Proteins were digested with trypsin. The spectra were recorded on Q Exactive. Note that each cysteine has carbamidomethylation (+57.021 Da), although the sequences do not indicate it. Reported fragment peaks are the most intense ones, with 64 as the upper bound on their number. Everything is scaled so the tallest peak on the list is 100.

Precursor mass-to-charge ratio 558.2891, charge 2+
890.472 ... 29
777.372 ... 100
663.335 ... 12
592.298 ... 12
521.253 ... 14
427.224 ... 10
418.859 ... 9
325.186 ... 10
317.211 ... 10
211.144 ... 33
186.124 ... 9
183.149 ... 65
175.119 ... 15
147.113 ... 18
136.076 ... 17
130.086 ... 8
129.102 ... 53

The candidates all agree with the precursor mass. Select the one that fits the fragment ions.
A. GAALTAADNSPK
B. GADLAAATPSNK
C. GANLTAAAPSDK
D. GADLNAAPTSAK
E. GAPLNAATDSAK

Option E.

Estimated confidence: 99%
Fragment assignments:
- 147.11: y1
- 521.25: y5
- 592.30: y6
- 663.34: y7
- 777.37: y8
- 890.47: y9
- 129.10: y1-H2O
- 130.09: y1-NH3
- 183.15: internal PL-CO
- 211.14: internal PL
- 325.19: internal PLN